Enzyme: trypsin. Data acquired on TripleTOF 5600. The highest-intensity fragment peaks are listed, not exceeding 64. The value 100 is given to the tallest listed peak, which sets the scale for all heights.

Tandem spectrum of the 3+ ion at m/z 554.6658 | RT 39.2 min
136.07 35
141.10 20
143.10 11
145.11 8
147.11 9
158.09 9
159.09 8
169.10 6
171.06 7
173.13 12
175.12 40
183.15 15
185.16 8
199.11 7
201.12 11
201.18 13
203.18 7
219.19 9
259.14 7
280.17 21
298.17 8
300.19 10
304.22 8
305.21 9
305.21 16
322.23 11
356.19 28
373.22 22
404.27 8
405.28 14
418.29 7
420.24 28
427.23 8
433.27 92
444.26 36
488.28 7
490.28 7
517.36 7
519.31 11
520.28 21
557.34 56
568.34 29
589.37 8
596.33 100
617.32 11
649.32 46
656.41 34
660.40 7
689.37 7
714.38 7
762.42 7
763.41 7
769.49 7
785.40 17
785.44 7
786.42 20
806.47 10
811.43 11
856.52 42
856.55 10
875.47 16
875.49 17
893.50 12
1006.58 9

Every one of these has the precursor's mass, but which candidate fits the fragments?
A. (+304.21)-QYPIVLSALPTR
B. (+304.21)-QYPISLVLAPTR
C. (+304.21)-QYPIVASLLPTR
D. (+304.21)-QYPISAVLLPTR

(+304.21)-QYPISLVLAPTR, option B. Matches (b and y ions) = 7 for A, 12 for B, 7 for C and 9 for D.

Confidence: near certain
Fragment assignments: b2 (596.33), b1 (433.27), y5 (557.34), y8 (856.52), y1 (175.12), y4 (444.26), immonium Y (136.07), y6 (656.41), a2 (568.34), y3-NH3 (356.19), y3 (373.22), PIS-H2O internal (280.17), b5-H2O (875.49), intact tag (305.21), a1 (405.28), b5 (893.50), IS-CO internal (173.13), IS internal (201.12), b4 (806.47), SLV internal (300.19), b6 (1006.58), y1-NH3 (158.09), y4-NH3 (427.23), PIS internal (298.17), y2-NH3 (259.14), y7 (769.49), PT internal (199.11), AP internal (169.10)